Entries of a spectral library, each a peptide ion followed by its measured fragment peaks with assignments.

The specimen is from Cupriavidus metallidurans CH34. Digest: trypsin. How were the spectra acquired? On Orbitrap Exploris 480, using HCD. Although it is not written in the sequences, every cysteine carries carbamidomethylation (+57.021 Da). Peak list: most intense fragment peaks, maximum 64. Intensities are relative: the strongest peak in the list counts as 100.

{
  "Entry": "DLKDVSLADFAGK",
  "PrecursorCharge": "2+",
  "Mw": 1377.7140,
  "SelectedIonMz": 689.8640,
  "ms2": {"143.12": 10.0,"147.11": [23.6, "y1"],"155.08": 14.9,"159.09": 5.2,"171.11": 34.6,"173.09": 9.4,"181.10": 34.9,"183.08": 14.8,"199.11": 20.8,"201.09": 6.4,"201.12": [23.1, "a2"],"204.13": [23.7, "y2"],"226.16": 6.7,"229.12": [53.9, "b2"],"246.18": 13.5,"252.13": 23.2,"254.11": 10.6,"254.15": 11.3,"270.15": 16.2,"275.17": [5.6, "y3"],"286.14": 17.6,"300.15": [61.1, "int(LAD)"],"301.15": 6.8,"319.16": 15.8,"330.18": 5.6,"341.18": 7.7,"353.22": 5.6,"357.21": [12.8, "b3"],"371.23": [12.8, "int(VSLA)"],"375.22": 9.0,"383.20": 31.5,"385.21": 10.2,"399.22": 11.8,"420.21": 6.0,"422.24": [7.8, "y4"],"472.24": [8.3, "b4"],"477.23": 7.6,"482.26": 16.9,"516.24": 9.2,"534.25": 25.9,"568.23": 21.5,"575.81": [6.9, "y11++"],"608.31": [5.6, "y6"],"610.36": 11.1,"628.37": 100.0,"633.32": 11.0,"734.37": 16.7,"750.38": 5.3,"798.47": 12.8,"808.42": [12.9, "y8"],"863.43": 5.6,"877.45": 5.3,"881.44": 29.5,"907.48": [5.9, "y9"],"909.50": 17.2,"980.50": 20.0,"1020.53": 11.3,"1022.52": [13.6, "y10"],"1037.56": 7.7,"1109.59": 9.8,"1150.59": 6.0,"1180.63": 12.2,"1281.67": 6.6,"1308.67": 12.1}
}
Est. probability: 0.99

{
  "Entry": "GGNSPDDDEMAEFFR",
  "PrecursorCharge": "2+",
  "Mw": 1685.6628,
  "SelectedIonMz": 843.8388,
  "ms2": {"156.08": 7.9,"157.06": 13.3,"157.10": [6.1, "int(SP-CO)"],"157.13": 5.7,"159.08": 6.0,"171.11": 8.4,"174.09": [6.1, "int(NS-CO)"],"175.12": [29.2, "y1"],"183.15": 8.4,"184.07": [6.3, "int(NS-H2O)"],"185.09": [9.9, "int(SP)"],"197.13": 8.1,"200.14": 9.7,"201.12": 8.5,"202.08": [7.8, "int(NS)"],"211.14": 5.9,"213.09": [13.9, "int(PD)"],"218.15": 9.4,"226.12": 5.9,"228.13": 17.6,"229.09": [26.3, "b3"],"229.12": 11.8,"235.11": 8.1,"254.08": 7.2,"271.10": 34.7,"276.14": 5.7,"277.12": [9.6, "int(EF)"],"298.11": [8.5, "b4-H2O"],"299.10": [7.5, "b4-NH3"],"316.13": [21.2, "b4"],"317.22": 16.8,"322.19": [12.1, "y2"],"341.22": 10.6,"381.21": 17.7,"392.18": 15.8,"432.24": 17.7,"443.14": [9.2, "int(PDDD)"],"452.25": 11.5,"463.22": 22.9,"469.26": [20.9, "y3"],"503.29": 15.0,"572.19": 7.1,"598.30": [24.7, "y4"],"615.32": 12.6,"669.34": [29.8, "y5"],"686.28": [20.7, "y11++"],"739.86": 5.5,"800.38": [29.1, "y6"],"825.46": 10.4,"830.44": 6.8,"834.35": 6.0,"927.49": 6.4,"929.42": [36.6, "y7"],"930.44": 5.9,"1024.55": 21.1,"1025.55": 24.8,"1026.53": 6.8,"1044.45": [37.1, "y8"],"1159.47": [37.2, "y9"],"1160.49": 16.1,"1274.49": [43.6, "y10"],"1371.55": [100.0, "y11"],"1373.53": 7.2,"1458.60": [6.4, "y12"]}
}
Est. probability: 0.99